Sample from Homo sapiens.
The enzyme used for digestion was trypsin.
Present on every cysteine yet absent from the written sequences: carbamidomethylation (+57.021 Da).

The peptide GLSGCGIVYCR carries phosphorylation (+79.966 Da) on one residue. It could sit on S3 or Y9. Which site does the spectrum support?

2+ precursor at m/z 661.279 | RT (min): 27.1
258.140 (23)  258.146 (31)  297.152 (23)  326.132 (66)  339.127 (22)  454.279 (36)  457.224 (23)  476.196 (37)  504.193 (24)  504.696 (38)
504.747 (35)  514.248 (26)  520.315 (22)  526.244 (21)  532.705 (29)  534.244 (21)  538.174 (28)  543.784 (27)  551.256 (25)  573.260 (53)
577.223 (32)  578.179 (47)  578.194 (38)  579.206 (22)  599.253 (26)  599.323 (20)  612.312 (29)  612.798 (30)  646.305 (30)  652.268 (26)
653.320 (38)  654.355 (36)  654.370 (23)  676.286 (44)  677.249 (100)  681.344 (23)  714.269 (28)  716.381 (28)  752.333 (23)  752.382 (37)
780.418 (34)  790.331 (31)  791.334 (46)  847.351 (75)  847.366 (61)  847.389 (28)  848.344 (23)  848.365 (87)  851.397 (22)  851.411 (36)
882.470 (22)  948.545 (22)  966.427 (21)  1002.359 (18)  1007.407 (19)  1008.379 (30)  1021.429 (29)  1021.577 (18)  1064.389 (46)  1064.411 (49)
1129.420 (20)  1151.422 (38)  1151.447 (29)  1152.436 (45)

It is Y9, and not S3, that fits y_4 at 677.249, y_6 at 847.351 and y_8 at 1064.411. The modified site is Y9, giving GLSGCGIVY[+79.9663]CR.

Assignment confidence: secure
Marked peaks: [(258.146, "b_3"), (297.152, "b_4-H2O"), (504.193, "y_7++"), (532.705, "y_8++"), (578.179, "y_3"), (652.268, "precursor-H2O++"), (677.249, "y_4"), (790.331, "y_5"), (847.351, "y_6"), (1064.411, "y_8"), (1129.420, "b_10-H2O"), (1151.447, "y_9")]